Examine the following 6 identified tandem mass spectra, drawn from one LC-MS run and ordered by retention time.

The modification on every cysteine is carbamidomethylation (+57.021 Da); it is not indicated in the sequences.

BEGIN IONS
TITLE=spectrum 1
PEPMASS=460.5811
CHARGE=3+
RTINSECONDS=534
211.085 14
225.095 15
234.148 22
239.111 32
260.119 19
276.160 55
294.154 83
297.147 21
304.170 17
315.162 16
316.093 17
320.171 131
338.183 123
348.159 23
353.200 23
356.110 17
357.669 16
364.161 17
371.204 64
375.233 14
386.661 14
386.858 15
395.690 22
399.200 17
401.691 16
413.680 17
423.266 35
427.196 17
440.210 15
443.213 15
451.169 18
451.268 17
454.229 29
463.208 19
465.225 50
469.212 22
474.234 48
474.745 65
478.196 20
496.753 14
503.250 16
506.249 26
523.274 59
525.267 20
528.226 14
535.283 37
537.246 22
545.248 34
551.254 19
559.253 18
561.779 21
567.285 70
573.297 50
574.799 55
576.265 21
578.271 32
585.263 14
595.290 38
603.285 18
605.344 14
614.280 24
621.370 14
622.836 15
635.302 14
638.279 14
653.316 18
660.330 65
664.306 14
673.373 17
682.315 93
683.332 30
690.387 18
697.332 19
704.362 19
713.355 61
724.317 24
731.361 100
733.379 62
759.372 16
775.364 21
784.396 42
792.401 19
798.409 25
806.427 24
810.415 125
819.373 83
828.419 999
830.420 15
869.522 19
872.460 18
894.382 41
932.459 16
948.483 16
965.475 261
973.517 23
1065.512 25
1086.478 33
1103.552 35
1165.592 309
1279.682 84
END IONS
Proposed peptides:
1. TIVTHPASTTHSK, firm
Calculated monoisotopic mass: 1378.7205 Da; Bonds covered: 8 of 12; Precursor neutral mass: 1378.721 Da; Order not shown by the fragments: T1-I2, V3-T4, S12-K13
Peaks accounted for: 234.148 y2 | 239.111 internal TH | 320.171 internal VTH-H2O | 338.183 internal VTH | 357.669 y7-NH3 2+ | 371.204 y3 | 451.268 internal IVTH | 474.234 y9-H2O 2+ | 573.297 y5 | 660.330 y6 | 713.355 y7-H2O | 731.361 y7 | 810.415 y8-H2O | 828.419 y8 | 965.475 y9 | 1165.592 y11

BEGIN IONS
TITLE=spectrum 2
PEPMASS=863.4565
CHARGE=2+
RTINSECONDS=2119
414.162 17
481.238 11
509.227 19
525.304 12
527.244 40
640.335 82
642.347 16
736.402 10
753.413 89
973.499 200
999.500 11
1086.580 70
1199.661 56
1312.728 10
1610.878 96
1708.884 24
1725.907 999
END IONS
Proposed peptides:
1. DPNSLLIPTDVEKER, good
Calculated monoisotopic mass: 1724.8945 Da; Bonds covered: 5 of 14; Precursor neutral mass: 1724.898 Da; Order not shown by the fragments: P2-S4, P8-R15
Peaks accounted for: 414.162 b4 | 525.304 internal PNSLL | 527.244 b5 | 640.335 b6 | 753.413 b7 | 973.499 y8 | 1086.580 y9 | 1199.661 y10 | 1610.878 y14 | 1725.907 p

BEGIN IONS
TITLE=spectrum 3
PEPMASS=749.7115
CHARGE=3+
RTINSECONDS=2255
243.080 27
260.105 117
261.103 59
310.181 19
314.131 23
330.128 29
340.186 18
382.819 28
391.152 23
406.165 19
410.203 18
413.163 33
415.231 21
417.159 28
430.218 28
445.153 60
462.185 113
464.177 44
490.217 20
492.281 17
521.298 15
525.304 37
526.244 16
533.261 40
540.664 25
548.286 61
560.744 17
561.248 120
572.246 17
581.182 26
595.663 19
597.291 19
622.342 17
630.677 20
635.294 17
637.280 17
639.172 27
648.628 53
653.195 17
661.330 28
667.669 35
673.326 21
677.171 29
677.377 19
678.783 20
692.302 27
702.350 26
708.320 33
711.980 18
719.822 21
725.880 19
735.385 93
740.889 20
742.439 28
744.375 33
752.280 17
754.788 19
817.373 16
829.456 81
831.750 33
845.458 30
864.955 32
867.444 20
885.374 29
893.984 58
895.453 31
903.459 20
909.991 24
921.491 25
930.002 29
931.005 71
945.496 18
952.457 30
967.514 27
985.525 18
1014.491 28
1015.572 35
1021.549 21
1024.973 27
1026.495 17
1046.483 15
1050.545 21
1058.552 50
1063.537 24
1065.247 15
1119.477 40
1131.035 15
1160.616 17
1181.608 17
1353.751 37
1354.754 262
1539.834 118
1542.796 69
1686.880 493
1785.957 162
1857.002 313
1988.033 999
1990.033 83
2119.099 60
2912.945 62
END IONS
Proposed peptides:
1. MQMAVFADPEIGKPAITHYK, firm
Calculated monoisotopic mass: 2246.1228 Da; Bonds covered: 10 of 19; Precursor neutral mass: 2246.113 Da; Order not shown by the fragments: A7-D8, P9-K13, P14-I16, T17-H18, Y19-K20
Peaks accounted for: 243.080 b2-NH3 | 260.105 b2 | 310.181 y2 | 340.186 internal PEI | 391.152 b3 | 415.231 y7 2+ | 445.153 b4-NH3 | 462.185 b4 | 525.304 internal PEIGK | 533.261 a5 | 548.286 y4 | 561.248 b5 | 677.377 y12 2+ | 708.320 b6 | 725.880 y13-H2O 2+ | 829.456 y7 | 985.525 y18-H2O 2+ | 1058.552 y19 2+ | 1353.751 y12 | 1539.834 y14 | 1686.880 y15 | 1785.957 y16 | 1857.002 y17 | 1988.033 y18

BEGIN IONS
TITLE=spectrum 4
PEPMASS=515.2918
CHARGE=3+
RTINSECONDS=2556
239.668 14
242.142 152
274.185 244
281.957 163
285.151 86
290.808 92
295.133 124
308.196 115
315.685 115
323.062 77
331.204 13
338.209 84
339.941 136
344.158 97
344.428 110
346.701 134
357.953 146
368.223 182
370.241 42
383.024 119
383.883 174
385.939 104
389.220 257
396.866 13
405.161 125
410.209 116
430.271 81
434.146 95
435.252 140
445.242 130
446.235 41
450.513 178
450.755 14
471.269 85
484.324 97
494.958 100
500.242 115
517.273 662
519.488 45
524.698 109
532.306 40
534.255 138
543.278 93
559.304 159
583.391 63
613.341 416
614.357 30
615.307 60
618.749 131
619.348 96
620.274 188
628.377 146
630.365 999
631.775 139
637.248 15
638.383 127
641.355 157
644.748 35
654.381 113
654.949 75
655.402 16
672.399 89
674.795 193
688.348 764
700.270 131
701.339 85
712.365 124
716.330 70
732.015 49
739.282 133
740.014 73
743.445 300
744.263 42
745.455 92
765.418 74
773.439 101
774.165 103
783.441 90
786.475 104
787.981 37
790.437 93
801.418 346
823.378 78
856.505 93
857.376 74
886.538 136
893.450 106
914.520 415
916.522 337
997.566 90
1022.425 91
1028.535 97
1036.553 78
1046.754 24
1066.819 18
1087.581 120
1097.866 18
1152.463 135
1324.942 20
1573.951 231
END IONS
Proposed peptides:
1. TSKELELLLQDVR, firm
Calculated monoisotopic mass: 1542.8617 Da; Bonds covered: 8 of 12; Precursor neutral mass: 1542.854 Da; Order not shown by the fragments: T1-K3, E4-L5, V12-R13
Peaks accounted for: 274.185 y2 | 315.685 y5 2+ | 389.220 y3 | 500.242 y4-NH3 | 517.273 y4 | 559.304 b5 | 613.341 y5-NH3 | 614.357 y10 2+ | 630.365 y5 | 688.348 b6 | 743.445 y6 | 914.520 b8

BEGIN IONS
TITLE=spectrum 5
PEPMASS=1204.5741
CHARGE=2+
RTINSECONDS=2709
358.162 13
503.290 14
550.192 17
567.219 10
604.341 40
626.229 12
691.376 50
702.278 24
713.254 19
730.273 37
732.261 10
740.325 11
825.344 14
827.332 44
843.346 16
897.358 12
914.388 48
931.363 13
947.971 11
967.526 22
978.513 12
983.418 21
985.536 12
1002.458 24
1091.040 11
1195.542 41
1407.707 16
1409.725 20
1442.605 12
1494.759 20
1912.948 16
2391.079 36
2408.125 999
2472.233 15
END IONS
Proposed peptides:
1. SSDYNYLASPDDIYLSTSQIR, good
Calculated monoisotopic mass: 2407.1179 Da; Bonds covered: 8 of 20; Precursor neutral mass: 2407.134 Da; Order not shown by the fragments: S1-Y6, P10-I13, Y14-L15, S18-R21
Peaks accounted for: 503.290 y4 | 604.341 y5 | 691.376 y6 | 713.254 b6-NH3 | 730.273 b6 | 825.344 b7-H2O | 843.346 b7 | 897.358 b8-NH3 | 914.388 b8 | 967.526 y8 | 983.418 b9-H2O | 1195.542 p-H2O 2+ | 1407.707 y12 | 1494.759 y13 | 2408.125 p

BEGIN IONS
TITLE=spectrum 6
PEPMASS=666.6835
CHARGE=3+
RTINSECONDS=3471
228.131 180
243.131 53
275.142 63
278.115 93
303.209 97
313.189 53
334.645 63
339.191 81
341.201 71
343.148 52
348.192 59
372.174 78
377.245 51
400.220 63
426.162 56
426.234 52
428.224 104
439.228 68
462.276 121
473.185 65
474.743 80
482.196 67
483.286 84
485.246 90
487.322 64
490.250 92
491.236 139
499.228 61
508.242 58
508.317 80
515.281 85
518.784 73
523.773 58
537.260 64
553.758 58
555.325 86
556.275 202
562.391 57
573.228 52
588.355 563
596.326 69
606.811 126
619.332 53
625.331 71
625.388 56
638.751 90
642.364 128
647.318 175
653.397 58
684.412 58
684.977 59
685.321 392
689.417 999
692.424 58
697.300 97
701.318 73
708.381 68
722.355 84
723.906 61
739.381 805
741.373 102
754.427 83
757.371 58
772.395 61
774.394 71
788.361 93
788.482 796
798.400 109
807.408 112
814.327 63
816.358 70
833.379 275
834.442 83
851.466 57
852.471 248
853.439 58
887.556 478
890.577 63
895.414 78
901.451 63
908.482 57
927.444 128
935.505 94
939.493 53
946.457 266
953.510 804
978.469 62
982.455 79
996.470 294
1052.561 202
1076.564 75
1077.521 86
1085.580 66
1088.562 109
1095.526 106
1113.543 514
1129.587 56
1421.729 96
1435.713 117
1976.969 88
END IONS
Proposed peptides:
1. YNANALADIVTLNYAMLK, firm
Calculated monoisotopic mass: 1997.0292 Da; Bonds covered: 9 of 17; Precursor neutral mass: 1997.029 Da; Order not shown by the fragments: Y1-N2, A3-L6, A7-D8, A15-K18
Peaks accounted for: 278.115 b2 | 462.276 y4 | 625.331 y5 | 647.318 b6 | 701.318 b7-NH3 | 722.355 y6-NH3 | 723.906 y13-H2O 2+ | 739.381 y6 | 816.358 b8-NH3 | 833.379 b8 | 852.471 y7 | 935.505 y8-H2O | 946.457 b9 | 953.510 y8 | 1052.561 y9
Probable co-eluting peptide: LAGDAQELESVVVTTALGVK, 3+, precursor 667.36. Ions: 487.322 y5 | 556.275 b6 | 689.417 y7 | 798.400 b8 | 887.556 y9 | 927.444 b9 | 1113.543 b11

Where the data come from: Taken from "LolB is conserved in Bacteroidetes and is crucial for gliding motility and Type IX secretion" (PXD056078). This one is from Flavobacterium johnsoniae. Outer membrane fractions of Flavobacterium johnsoniae wild type and lolA1 or lolB1 deletion strains grown in rich CYE medium were compared by label-free proteomics. The aim was to see which outer membrane proteins and lipoproteins, especially gliding and Type IX secretion components, depend on LolA1 and LolB1. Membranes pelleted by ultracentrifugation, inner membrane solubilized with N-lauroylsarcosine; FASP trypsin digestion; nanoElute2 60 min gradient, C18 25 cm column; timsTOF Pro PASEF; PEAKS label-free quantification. The digest was prepared with trypsin. Which instrument? timsTOF Pro.